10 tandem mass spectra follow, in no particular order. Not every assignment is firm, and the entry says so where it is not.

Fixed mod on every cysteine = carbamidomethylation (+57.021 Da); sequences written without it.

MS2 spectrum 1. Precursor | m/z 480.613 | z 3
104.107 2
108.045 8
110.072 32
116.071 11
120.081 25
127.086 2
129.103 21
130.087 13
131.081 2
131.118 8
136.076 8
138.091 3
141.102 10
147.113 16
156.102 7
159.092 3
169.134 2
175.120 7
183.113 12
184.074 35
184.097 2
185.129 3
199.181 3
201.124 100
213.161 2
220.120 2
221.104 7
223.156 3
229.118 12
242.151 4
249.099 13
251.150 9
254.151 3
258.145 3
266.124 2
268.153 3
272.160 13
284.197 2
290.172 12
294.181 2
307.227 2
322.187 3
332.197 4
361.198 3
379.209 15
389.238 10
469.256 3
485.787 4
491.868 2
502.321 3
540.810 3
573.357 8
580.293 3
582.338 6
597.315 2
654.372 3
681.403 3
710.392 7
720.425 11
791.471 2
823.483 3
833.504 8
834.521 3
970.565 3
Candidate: DLLQHLFALVE[Methyl]K [strong, 90%]
Elemental formula: C68H110N16O18
Precursor neutral mass: 1438.817 Da
Interpreted peaks: immonium H = 110.07, immonium F = 120.08, y_1-H2O = 129.10, y_1-NH3 = 130.09, y_1 = 147.11, internal-AL = 185.13, a_2 = 201.12, internal-HL-CO = 223.16, b_2 = 229.12, internal-LQ = 242.15, internal-HL = 251.15, internal-QH = 266.12, y_2-H2O = 272.16, internal-ALV = 284.20, y_2 = 290.17, internal-LFA = 332.20, internal-LQH = 379.21, y_3 = 389.24, internal-HLFA = 469.26, y_8²⁺ = 485.79, y_4 = 502.32, y_9-H2O²⁺ = 540.81, y_5 = 573.36, y_6 = 720.43, y_7 = 833.50, y_8 = 970.57

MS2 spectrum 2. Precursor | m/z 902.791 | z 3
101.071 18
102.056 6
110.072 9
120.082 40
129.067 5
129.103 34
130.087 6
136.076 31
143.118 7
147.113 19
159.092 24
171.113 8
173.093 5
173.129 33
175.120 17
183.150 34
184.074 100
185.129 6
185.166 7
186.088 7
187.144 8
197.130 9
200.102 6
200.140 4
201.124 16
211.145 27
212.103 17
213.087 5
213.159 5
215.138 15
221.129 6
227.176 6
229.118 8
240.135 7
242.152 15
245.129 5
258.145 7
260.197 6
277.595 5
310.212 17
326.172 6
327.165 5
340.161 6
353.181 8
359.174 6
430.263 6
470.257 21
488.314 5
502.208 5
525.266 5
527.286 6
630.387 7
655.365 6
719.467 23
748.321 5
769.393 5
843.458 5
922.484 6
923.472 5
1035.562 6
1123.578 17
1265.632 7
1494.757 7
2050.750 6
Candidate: SLSGIAVELQANEQDDIEYEQIIK as its M+1 isotope [strong, 85%]; or other [very weak, 15%]
Elemental formula: C117H189N29O44
Precursor neutral mass: 2705.351 Da (M+1 peak)
Interpreted peaks: immonium Q = 101.07, immonium E = 102.06, y_1-H2O = 129.10, y_1-NH3 = 130.09, immonium Y = 136.08, y_1 = 147.11, a_2 = 173.13, y_3²⁺ = 187.14, b_2 = 201.12, y_2 = 260.20, b_4-H2O = 327.17, y_5 = 630.39, y_7 = 922.48, y_8 = 1035.56, y_10 = 1265.63

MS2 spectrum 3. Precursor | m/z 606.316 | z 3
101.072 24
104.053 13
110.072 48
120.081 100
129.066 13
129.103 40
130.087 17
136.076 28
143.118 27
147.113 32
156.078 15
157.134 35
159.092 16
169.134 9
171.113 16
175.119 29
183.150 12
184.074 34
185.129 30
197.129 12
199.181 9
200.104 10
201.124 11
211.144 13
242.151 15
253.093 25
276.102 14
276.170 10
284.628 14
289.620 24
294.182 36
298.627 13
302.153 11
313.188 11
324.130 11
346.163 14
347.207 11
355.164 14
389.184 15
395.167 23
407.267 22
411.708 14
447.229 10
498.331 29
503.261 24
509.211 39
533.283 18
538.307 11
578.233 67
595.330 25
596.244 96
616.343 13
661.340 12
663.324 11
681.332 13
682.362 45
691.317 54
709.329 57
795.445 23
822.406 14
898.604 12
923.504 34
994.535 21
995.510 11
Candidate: HDAANSILAGALSGMLFK as its M+1 isotope [very strong, 99%]
Elemental formula: C80H130N22O24S
Precursor neutral mass: 1815.926 Da (M+1 peak)
Interpreted peaks: internal-AG-CO = 101.07, immonium M = 104.05, immonium H = 110.07, immonium F = 120.08, internal-AG = 129.07, y_1-H2O = 129.10, y_1-NH3 = 130.09, y_1 = 147.11, internal-LA-CO = 157.13, internal-LA = 185.13, internal-AGA = 200.10, internal-SI = 201.12, internal-LAG = 242.15, b_2 = 253.09, internal-SGM = 276.10, y_2-H2O = 276.17, b_6-H2O²⁺ = 289.62, y_2 = 294.18, b_6²⁺ = 298.63, internal-GML = 302.15, internal-LAGA = 313.19, b_3 = 324.13, b_7-H2O²⁺ = 346.16, b_7²⁺ = 355.16, internal-LSGM = 389.18, b_4 = 395.17, y_3 = 407.27, b_8²⁺ = 411.71, b_9²⁺ = 447.23, b_5 = 509.21, y_4 = 538.31, b_6-H2O = 578.23, y_5 = 595.33, b_6 = 596.24, a_7 = 681.33, y_6 = 682.36, b_7-H2O = 691.32, b_7 = 709.33, y_7 = 795.45, b_8 = 822.41, y_9 = 923.50, y_10 = 994.54

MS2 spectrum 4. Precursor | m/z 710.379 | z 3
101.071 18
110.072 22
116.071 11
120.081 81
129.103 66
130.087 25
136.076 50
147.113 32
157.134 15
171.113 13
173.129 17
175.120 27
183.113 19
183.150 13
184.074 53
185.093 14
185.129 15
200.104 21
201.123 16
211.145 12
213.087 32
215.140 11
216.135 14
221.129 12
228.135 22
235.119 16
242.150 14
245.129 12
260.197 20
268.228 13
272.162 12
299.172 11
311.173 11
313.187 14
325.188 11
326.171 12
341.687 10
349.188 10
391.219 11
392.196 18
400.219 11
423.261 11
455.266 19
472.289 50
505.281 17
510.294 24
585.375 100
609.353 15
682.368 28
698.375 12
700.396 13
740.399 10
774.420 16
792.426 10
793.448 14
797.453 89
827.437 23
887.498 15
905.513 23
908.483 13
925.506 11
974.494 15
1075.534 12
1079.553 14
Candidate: LNTAVAQLLETFSMVSYLK as its M+1 isotope [strong, 90%]; or LNTAVAQ[Deamidated]LLETFSMVSYLK [very weak, 5%]
The extra dalton could be deamidation or an isotope peak.
Elemental formula: C97H158N22O29S
Precursor neutral mass: 2128.115 Da (M+1 peak)
Interpreted peaks under the best match: immonium Q = 101.07, immonium F = 120.08, y_1-H2O = 129.10, y_1-NH3 = 130.09, immonium Y = 136.08, y_1 = 147.11, b_2 = 228.14, internal-AVA = 242.15, y_2 = 260.20, internal-TAV = 272.16, internal-VAQ = 299.17, b_3-H2O = 311.17, internal-AQL = 313.19, b_4 = 400.22, y_3 = 423.26, y_4 = 510.29, y_5 = 609.35, b_7 = 698.38, y_6 = 740.40, b_8-H2O = 793.45, y_7 = 827.44, y_8 = 974.49, y_9 = 1075.53

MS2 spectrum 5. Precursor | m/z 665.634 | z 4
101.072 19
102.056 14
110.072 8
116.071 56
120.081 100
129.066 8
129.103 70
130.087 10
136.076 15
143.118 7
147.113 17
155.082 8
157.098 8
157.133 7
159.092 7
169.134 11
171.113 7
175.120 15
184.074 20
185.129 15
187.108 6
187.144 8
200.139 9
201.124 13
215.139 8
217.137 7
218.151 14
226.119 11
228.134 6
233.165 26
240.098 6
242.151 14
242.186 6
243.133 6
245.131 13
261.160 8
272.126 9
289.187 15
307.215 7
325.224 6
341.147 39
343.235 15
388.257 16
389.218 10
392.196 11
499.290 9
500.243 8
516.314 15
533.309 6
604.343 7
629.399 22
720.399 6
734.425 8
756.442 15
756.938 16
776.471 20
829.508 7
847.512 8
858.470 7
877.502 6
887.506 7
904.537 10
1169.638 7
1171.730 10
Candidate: KITPFFIKPVPGADLEQFIQVAAK as its M+2 isotope [very strong, 99%]
Elemental formula: C128H201N29O32
Precursor neutral mass: 2658.507 Da (M+2 peak)
Interpreted peaks: immonium Q = 101.07, immonium E = 102.06, immonium F = 120.08, y_1-H2O = 129.10, y_1-NH3 = 130.09, y_1 = 147.11, y_2-H2O = 200.14, y_2-NH3 = 201.12, y_2 = 218.15, internal-PGA = 226.12, internal-VAA = 242.15, b_2 = 242.19, y_3 = 289.19, b_3-H2O = 325.22, internal-PGAD = 341.15, b_3 = 343.24, y_4 = 388.26, internal-QFI = 389.22, internal-PFF = 392.20, y_5-NH3 = 499.29, y_5 = 516.31, y_17³⁺ = 604.34, y_6 = 629.40, b_6 = 734.43, b_14²⁺ = 756.44, b_14²⁺ 13C = 756.94, y_7 = 776.47, b_7-H2O = 829.51, b_7 = 847.51, b_16²⁺ = 877.50, y_8-NH3 = 887.51, y_8 = 904.54, b_10 = 1171.73

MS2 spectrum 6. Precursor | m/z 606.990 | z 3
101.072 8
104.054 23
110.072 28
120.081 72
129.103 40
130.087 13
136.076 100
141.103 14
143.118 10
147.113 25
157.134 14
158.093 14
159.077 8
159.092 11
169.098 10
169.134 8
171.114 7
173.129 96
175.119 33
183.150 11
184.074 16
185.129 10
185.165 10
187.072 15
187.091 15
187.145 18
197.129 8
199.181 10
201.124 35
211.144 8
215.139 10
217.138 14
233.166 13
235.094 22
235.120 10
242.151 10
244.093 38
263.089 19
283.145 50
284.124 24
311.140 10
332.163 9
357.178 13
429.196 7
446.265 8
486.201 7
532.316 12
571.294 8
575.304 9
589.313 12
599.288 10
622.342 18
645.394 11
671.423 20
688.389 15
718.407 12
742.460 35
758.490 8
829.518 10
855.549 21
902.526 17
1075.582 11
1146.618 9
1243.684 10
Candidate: no reliable match
Precursor neutral mass: 1817.948 Da

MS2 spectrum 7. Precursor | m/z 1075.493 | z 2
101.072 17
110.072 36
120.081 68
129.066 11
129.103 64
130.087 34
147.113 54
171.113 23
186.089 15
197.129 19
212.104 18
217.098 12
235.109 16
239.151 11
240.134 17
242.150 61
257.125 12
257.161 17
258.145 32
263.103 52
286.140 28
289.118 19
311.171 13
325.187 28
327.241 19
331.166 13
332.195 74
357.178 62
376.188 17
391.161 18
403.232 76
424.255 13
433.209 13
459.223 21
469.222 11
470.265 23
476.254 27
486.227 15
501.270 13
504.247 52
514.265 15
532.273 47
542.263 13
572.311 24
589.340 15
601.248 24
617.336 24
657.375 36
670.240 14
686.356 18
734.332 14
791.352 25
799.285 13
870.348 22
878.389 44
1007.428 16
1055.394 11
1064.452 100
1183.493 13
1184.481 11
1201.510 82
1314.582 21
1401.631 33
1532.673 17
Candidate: FDLGALMSLHGESGSDEAGQK as its M+1 isotope [very strong, 99%]
Elemental formula: C90H141N25O34S
Precursor neutral mass: 2148.971 Da (M+1 peak)
Interpreted peaks: immonium Q = 101.07, immonium H = 110.07, immonium F = 120.08, internal-GA = 129.07, y_1-H2O = 129.10, y_1-NH3 = 130.09, y_1 = 147.11, internal-LG = 171.11, internal-GQ = 186.09, a_2 = 235.11, internal-LGA = 242.15, internal-AGQ = 257.13, y_2-H2O = 257.16, y_2-NH3 = 258.15, b_2 = 263.10, internal-DLG = 286.14, y_3 = 332.20, internal-DLGA = 357.18, b_3 = 376.19, y_4 = 403.23, b_4 = 433.21, internal-MSLH = 469.22, a_5 = 476.25, b_5 = 504.25, y_5-H2O = 514.27, y_5 = 532.27, a_6 = 589.34, b_6 = 617.34, y_7 = 734.33, y_8 = 791.35, y_9 = 878.39, y_10 = 1007.43, y_11 = 1064.45, y_12-H2O = 1183.49, y_12-NH3 = 1184.48, y_12 = 1201.51, y_13 = 1314.58, y_14 = 1401.63, y_15 = 1532.67

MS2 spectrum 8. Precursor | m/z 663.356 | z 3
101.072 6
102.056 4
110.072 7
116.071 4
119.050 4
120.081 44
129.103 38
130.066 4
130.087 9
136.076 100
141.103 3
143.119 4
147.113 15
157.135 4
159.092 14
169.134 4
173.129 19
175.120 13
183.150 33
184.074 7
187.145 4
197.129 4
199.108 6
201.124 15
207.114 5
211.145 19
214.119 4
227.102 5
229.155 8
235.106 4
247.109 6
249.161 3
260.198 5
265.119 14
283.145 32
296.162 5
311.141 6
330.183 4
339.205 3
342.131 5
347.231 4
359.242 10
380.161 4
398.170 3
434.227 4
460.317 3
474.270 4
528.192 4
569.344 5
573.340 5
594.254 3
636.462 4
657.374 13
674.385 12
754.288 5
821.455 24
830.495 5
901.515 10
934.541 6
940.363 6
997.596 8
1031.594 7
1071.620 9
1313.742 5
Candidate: YFSLYPEDADKVVLSIK as its M+1 isotope [strong, 90%]
Elemental formula: C94H143N19O28
Precursor neutral mass: 1987.046 Da (M+1 peak)
Interpreted peaks: immonium E = 102.06, immonium F = 120.08, y_1-H2O = 129.10, y_1-NH3 = 130.09, immonium Y = 136.08, y_1 = 147.11, y_2 = 260.20, a_2 = 283.15, b_2 = 311.14, internal-PED = 342.13, y_3 = 347.23, b_3-H2O = 380.16, b_3 = 398.17, y_4 = 460.32, y_12²⁺ = 657.37, y_12 = 1313.74

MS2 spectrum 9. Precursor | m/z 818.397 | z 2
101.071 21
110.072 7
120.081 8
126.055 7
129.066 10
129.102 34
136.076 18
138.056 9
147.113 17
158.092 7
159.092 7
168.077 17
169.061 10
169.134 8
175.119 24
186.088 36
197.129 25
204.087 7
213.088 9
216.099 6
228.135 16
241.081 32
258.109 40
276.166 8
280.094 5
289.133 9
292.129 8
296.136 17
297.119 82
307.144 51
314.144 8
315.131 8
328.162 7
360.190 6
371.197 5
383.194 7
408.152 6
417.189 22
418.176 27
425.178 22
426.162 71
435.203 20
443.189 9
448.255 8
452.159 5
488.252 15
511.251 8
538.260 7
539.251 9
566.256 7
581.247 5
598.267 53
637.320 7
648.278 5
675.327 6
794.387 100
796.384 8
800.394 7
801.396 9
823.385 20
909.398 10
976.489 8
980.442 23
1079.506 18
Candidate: QGQEIVADPVYQCK as its M+1 isotope [very strong, 99%]
Elemental formula: C70H111N19O24S
Precursor neutral mass: 1634.779 Da (M+1 peak)
Interpreted peaks: a_1 = 101.07, y_1-H2O = 129.10, immonium Y = 136.08, y_1 = 147.11, a_2 = 158.09, b_2-H2O = 168.08, b_2-NH3 = 169.06, internal-PV-CO = 169.13, b_2 = 186.09, internal-PV = 197.13, internal-DP = 213.09, internal-QE = 258.11, y_2-H2O = 289.13, internal-YQ = 292.13, b_3-H2O = 296.14, b_3-NH3 = 297.12, y_2 = 307.14, b_3 = 314.14, internal-GQE = 315.13, internal-PVY = 360.19, internal-VADP = 383.19, y_3-H2O = 417.19, y_3-NH3 = 418.18, b_4-H2O = 425.18, b_4-NH3 = 426.16, y_3 = 435.20, b_4 = 443.19, internal-YQC = 452.16, internal-PVYQ = 488.25, b_5-H2O = 538.26, b_5-NH3 = 539.25, y_4 = 598.27, internal-PVYQC = 648.28, y_6 = 794.39, y_8 = 980.44

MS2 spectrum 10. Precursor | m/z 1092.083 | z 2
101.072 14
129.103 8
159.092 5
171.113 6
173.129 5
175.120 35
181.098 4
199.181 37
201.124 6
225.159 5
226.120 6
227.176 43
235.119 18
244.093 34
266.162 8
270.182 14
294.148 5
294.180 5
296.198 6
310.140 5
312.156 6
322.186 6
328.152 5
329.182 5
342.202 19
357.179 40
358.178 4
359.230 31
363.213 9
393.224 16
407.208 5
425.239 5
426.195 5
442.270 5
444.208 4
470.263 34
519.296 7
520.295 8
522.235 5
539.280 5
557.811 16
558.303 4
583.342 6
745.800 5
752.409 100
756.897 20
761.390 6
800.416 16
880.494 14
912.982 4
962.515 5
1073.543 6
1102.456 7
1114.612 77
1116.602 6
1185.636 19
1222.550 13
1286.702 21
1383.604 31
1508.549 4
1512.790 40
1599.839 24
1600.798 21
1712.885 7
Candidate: ILDQISPETAPHKPYVAFR as its M+1 isotope [very strong, 99%]
Elemental formula: C101H156N26O28
Precursor neutral mass: 2182.151 Da (M+1 peak)
Interpreted peaks: immonium Q = 101.07, internal-VA = 171.11, internal-IS-CO = 173.13, y_1 = 175.12, a_2 = 199.18, internal-IS = 201.12, b_2 = 227.18, internal-PH = 235.12, internal-DQ = 244.09, internal-HK = 266.16, internal-PET-H2O = 310.14, y_2 = 322.19, internal-PET = 328.15, internal-QIS = 329.18, b_3 = 342.20, internal-LDQ = 357.18, internal-PHK = 363.21, y_3 = 393.22, internal-DQIS = 444.21, b_4 = 470.26, y_9²⁺ = 557.81, b_5 = 583.34, y_6 = 752.41, y_13²⁺ = 756.90, y_14²⁺ = 800.42, y_7 = 880.49, y_9 = 1114.61, y_10 = 1185.64, y_11 = 1286.70, y_13 = 1512.79, y_14 = 1599.84, y_15 = 1712.89

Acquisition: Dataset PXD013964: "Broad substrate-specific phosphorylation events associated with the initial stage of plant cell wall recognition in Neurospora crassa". Sample organism: Neurospora crassa. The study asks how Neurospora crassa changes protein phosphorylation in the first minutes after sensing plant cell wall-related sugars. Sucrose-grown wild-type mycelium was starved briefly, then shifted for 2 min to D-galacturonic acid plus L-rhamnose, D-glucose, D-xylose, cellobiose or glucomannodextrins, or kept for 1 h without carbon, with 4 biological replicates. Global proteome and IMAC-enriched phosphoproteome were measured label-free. Recorded for this sample: strain: FGSC 2489; genotype: wild type; medium: Vogel's salts, pre-grown on 2% sucrose; treatment: cellobiose; dose: 0.5%; time: 2 minute. The protease here was trypsin. For these measurements the instrument was Q Exactive.